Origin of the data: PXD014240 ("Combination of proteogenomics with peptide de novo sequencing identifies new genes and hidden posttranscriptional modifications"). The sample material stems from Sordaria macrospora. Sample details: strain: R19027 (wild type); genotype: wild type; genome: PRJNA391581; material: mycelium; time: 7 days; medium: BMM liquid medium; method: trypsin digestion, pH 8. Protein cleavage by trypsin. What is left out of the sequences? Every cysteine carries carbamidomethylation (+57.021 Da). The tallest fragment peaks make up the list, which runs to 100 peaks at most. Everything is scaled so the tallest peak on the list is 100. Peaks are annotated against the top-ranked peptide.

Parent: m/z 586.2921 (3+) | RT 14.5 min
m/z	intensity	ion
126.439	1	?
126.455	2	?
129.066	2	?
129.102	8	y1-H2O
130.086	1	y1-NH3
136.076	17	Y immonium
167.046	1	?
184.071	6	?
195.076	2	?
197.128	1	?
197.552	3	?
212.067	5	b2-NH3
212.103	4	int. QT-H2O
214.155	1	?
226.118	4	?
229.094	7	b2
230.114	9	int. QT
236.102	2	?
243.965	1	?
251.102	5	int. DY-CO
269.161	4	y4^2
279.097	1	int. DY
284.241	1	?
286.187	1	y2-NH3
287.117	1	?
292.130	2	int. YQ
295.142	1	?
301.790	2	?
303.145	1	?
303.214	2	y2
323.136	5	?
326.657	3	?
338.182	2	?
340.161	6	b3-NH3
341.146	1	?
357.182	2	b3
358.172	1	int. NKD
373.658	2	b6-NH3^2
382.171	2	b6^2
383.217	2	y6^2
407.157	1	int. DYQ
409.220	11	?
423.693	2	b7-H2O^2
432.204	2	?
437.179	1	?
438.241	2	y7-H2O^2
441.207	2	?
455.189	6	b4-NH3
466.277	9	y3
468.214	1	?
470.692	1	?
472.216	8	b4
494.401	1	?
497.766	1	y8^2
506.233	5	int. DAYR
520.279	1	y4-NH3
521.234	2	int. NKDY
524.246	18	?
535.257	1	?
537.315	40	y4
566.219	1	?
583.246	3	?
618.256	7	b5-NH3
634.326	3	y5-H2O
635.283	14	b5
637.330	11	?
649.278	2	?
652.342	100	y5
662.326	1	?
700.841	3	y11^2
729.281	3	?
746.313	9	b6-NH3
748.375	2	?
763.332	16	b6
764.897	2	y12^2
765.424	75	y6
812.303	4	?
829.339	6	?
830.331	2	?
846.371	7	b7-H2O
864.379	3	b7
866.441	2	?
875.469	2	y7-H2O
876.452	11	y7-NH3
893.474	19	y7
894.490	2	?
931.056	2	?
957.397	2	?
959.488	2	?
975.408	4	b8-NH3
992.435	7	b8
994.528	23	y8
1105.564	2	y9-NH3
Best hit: NNKDYQTQIDAYRK [confident, 99%]
Precursor mass error: +0.3 ppm
Explained intensity: 78%
Bonds covered: 11 of 13
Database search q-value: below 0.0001
Source protein: Eukaryotic translation initiation factor 3 subunit C (NIP1, A0A8S8ZJD4)
Position in protein: 192-205
Taxon: Sordaria macrospora
Order not shown by the fragments: R13-K14